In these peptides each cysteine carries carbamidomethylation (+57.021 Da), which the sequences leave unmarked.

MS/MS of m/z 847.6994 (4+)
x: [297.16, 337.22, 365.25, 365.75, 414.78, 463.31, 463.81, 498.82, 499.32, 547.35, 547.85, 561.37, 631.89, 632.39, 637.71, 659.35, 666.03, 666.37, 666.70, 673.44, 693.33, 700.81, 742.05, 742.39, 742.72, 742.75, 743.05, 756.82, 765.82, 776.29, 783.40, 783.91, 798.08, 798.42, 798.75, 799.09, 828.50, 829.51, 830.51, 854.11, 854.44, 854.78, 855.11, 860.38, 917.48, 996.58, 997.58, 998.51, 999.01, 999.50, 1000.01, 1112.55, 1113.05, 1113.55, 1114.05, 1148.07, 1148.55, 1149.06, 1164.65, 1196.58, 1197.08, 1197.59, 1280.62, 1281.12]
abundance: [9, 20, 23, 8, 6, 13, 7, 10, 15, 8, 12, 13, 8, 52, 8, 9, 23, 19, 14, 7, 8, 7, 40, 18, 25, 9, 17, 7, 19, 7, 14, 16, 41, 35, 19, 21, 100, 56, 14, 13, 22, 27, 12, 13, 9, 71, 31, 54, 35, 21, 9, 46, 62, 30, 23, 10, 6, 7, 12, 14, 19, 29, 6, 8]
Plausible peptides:
- VPAPPVAPVPAPAPMPPVHPPPPMEDEPTSKKL (90%)
Modifications: none
Calculated monoisotopic mass: 3386.7771 Da
Intensity explained: 51%
Bonds covered: 11 of 32
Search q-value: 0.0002
Precursor neutral mass: 3386.768 Da
Order not fixed by the main ion series: V1-P4, P5-V6, P8-V9, P10-A11, P14-M15, P16-H19, P20-E25, D26-E27, P28-L33
Fragment matches: 337.22 y6(2+) or a4, 365.25 b4, 414.78 b9(2+), 561.37 b6, 632.39 b7, 666.37 y18(3+), 673.44 y6, 742.05 y20(3+), 783.40 y14(2+), 798.08 y22(3+), 828.50 b9, 829.51 b9 isotope, 854.44 y24(3+), 917.48 y8, 996.58 b11, 997.58 b11 isotope, 998.51 y18(2+), 1113.05 y20(2+), 1148.07 y21(2+), 1164.65 b13, 1197.08 y22(2+), 1281.12 y24(2+)

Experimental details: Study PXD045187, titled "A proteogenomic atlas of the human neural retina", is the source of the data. The origin of the sample is Homo sapiens. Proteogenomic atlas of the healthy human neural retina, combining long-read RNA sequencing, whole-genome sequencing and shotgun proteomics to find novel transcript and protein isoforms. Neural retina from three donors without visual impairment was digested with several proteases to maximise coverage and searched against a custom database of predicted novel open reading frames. Sample conditions: material: neural retina; clinical group: healthy (no visual impairment). The digest was prepared with chymotrypsin. Note that the instrument was timsTOF Pro 2. Fragment masses are of low resolution, good to about 0.5 m/z.